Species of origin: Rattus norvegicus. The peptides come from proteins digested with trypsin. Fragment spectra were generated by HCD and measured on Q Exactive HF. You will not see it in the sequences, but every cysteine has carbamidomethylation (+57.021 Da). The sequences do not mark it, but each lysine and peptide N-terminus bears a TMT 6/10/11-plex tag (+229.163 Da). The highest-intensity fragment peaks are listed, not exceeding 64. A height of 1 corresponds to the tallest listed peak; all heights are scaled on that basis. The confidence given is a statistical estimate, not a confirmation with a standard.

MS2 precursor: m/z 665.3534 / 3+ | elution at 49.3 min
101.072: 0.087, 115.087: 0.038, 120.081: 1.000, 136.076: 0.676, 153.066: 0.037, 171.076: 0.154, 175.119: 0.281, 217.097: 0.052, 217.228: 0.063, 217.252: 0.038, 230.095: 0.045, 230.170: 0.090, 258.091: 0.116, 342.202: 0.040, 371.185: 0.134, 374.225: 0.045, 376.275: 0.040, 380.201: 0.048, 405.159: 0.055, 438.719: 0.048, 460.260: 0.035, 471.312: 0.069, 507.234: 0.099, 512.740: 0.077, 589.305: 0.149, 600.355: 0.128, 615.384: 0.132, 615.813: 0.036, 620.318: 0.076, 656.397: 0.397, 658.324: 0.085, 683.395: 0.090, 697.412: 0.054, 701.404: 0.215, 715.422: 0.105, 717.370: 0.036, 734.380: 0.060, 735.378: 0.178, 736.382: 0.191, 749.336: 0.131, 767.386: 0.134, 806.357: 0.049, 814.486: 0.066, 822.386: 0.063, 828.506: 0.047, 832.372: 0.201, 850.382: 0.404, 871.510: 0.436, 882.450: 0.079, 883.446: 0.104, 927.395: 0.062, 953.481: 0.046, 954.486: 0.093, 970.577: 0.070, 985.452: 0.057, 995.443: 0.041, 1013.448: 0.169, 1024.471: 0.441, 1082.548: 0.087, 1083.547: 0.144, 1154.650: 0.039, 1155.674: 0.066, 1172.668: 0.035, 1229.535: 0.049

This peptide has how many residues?
It contains 17 residues.

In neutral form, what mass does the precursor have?
Computed: 1993.038 Da. Method: (m/z − 1.00728) × 3.

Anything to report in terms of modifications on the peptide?
No.

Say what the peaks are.
y1 +R (175.119) | y5 (507.234) | y6 +L (620.318) | y7 +F (767.386) | y9 +PC (1024.471) | y9^2+ (512.740) | b3 +AAV (471.312) | b4 +E (600.355) | b5 +T (701.404) | b6 +L (814.486) | b7 +G (871.510) | b8 +V (970.577) | y4-17^2+ (217.097) | b5-18 (683.395) | int. PCF (405.159) | imm. F (120.081) | whole tag (230.170)

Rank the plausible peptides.
  AAVETLGVPCFLGGMSR	confident, 99%

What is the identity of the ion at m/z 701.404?
Peak at m/z 701.404, assigned b5: the first 5 residues (AAVET), charge 1+.